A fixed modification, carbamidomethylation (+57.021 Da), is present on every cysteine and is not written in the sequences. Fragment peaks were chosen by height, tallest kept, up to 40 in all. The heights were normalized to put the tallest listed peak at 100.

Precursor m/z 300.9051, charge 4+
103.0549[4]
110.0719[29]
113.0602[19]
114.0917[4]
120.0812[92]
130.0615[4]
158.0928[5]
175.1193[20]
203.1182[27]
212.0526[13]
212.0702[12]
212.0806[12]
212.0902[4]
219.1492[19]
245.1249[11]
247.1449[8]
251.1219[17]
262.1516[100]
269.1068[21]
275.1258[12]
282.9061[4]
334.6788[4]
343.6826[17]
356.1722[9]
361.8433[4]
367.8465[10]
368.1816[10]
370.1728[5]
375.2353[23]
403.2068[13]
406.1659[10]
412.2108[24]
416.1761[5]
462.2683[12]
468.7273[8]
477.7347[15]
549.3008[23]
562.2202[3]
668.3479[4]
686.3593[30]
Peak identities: 175.1193 = y1 | 262.1516 = y2 | 375.2353 = y3 | 462.2683 = y4 | 549.3008 = y5 | 686.3593 = y6 | 343.6826 = y6++ | 412.2108 = y7++ | 477.7347 = y8++ | 367.8465 = y9+++ | 247.1449 = b2 | 370.1728 = b6++ | 158.0928 = y1-NH3 | 245.1249 = y2-NH3 | 668.3479 = y6-H2O | 334.6788 = y6-H2O++ | 403.2068 = y7-H2O++ | 468.7273 = y8-H2O++ | 219.1492 = a2 | 269.1068 = internal MH | 275.1258 = internal HH | 406.1659 = internal MHH | 416.1761 = internal FMH | 110.0719 = immonium H | 120.0812 = immonium F | 368.1816 = y9+++ iso1
Possible sequences: {"VFMHHSSLSR": 0.99}
Formula: C52H81N17O14S
Calculated mass: 1199.5870 Da
Precursor mass error: +3.6 ppm
Bond coverage: 9 of 9
Protein match: Zinc finger protein 564 (ZNF564, Q8TBZ8)

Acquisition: Organism of origin: Homo sapiens. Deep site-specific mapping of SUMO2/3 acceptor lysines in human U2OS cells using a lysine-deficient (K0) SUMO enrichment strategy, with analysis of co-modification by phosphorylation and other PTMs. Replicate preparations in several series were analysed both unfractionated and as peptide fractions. Conditions of this sample: strain: U2OS; material: cells; method: Q Exactive HF; fraction: F6. Digested with trypsin. MS2 fragmentation method: HCD.